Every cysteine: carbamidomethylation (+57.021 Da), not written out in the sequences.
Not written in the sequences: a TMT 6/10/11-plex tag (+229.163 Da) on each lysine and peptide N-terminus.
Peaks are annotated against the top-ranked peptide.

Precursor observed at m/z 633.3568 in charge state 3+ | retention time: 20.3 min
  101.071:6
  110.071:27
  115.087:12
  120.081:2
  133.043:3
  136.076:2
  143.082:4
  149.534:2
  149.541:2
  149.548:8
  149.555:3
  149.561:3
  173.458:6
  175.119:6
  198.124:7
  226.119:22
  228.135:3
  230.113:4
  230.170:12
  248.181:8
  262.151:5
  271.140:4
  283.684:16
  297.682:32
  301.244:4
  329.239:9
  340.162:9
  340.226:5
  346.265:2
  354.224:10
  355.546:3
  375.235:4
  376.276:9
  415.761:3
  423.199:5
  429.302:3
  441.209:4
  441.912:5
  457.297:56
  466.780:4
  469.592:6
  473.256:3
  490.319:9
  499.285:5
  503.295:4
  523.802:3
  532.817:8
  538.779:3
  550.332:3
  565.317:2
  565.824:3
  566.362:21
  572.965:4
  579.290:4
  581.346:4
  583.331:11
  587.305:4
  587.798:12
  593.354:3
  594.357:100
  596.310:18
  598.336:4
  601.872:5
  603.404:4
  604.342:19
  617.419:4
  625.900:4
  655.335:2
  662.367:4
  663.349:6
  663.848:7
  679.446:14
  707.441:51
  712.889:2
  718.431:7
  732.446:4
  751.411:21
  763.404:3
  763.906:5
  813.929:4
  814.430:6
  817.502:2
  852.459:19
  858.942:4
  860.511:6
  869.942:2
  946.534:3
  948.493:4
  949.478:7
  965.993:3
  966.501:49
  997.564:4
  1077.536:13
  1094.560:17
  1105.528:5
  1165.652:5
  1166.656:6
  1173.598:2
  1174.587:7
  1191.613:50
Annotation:
- y1+ +R, 175.119
- y2+ +S, 262.151
- y3+ +I, 375.235
- y4+ +Q, 503.295
- y5+ +T, 604.342
- y6+ +F, 751.411
- y7+ +T, 852.459
- y8+ +N, 966.501
- y9+ +Q, 1094.560
- y10+ +P, 1191.613
- y10++, 596.310
- b1+ +V, 329.239
- b2+ +Q, 457.297
- b3+ +H, 594.357
- b3++, 297.682
- b4+ +L, 707.441
- b4++, 354.224
- b6++ +PQ, 466.780
- b7++ +N, 523.802
- y8-H2O+, 948.493
- y8-NH3+, 949.478
- y9-NH3+, 1077.536
- y9-H2O++, 538.779
- y10-H2O+, 1173.598
- y10-NH3+, 1174.587
- y10-NH3++, 587.798
- b8-H2O++, 565.317
- a1+, 301.244
- a2+, 429.302
- a3+, 566.362
- a4+, 679.446
- int(PQ-CO), 198.124
- int(PQ), 226.119
- int(TQ), 230.113
- int(PQN), 340.162
- int(PQNT), 441.209
- Imm-Q, 101.071
- Imm-H, 110.071
- Imm-F, 120.081
- whole tag, 230.170
- b8-H2O++ 13C, 565.824
What it could be:
#1 VQHLPQNTFTQISR	99%
PTMs: only the fixed ones
Molecular formula: C81[13C]4H137N24[15N]O24
Precursor error: +5.9 ppm
Matched intensity: 70%
Cleavages seen: 13 of 13
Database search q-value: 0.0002
Protein: Fibrous sheath-interacting protein 2 (FSIP2, Q5CZC0)
Location: 5419-5432
Organism: Homo sapiens
Order not fixed by the main ion series: none

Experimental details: Biological source: Homo sapiens. Sample conditions: material: sperm from semen; clinical group: normal. Digestion protease: trypsin. Mass spectrometer: Orbitrap Fusion. Fragmentation method: HCD.